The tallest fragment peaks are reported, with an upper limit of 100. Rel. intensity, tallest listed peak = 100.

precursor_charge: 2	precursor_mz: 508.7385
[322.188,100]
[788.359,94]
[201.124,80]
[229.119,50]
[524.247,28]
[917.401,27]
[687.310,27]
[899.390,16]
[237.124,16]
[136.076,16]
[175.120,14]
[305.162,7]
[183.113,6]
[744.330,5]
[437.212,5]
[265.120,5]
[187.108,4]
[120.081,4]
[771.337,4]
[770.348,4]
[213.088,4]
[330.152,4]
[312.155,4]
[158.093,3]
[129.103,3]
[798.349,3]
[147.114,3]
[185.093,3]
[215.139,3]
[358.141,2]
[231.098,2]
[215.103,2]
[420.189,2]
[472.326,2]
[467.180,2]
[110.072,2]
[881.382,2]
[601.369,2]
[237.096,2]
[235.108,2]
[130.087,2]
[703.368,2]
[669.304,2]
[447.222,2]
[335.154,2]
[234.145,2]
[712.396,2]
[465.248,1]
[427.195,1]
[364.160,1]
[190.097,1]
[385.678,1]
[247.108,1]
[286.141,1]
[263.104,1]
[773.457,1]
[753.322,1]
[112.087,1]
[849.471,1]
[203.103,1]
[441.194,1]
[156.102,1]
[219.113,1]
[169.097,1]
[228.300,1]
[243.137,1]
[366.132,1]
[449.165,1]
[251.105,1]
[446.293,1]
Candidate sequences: {"VETYSDFR": 0.99}
Modified residues: none
Calculated mass: 1015.4611 Da
Share of listed intensity explained: 87%
Backbone bonds with an ion: 7 of 7
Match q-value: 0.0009
Order not shown by the fragments: none
Identified fragments: immonium R-NH3 = 112.087 | immonium F = 120.081 | immonium Y = 136.076 | y1-NH3 = 158.093 | y1 = 175.120 | a2 = 201.124 | internal ET-CO = 203.103 | internal ET-H2O = 213.088 | b2 = 229.119 | internal ET = 231.098 | internal DF-CO = 235.108 | internal TY-CO = 237.124 | internal TY-H2O = 247.108 | internal YS = 251.105 | internal DF = 263.104 | internal TY = 265.120 | y2-NH3 = 305.162 | b3-H2O = 312.155 | y2 = 322.188 | y5-H2O^2 = 335.154 | internal YSD = 366.132 | y6-H2O^2 = 385.678 | y3-NH3 = 420.189 | y3 = 437.212 | internal TYSD = 467.180 | y4 = 524.247 | y5-H2O = 669.304 | y5 = 687.310 | y6-H2O = 770.348 | y6-NH3 = 771.337 | y6 = 788.359 | y7-H2O = 899.390 | y7 = 917.401

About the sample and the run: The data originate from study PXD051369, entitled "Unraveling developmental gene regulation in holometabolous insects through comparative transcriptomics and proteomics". The sample comes from Bombyx mori. Sample conditions: material: whole animal; time: pupa, day 3 post-pupation; stage: pupa. Protein digestion was performed with trypsin. Instrument: Orbitrap Exploris 480 (fragmentation by HCD).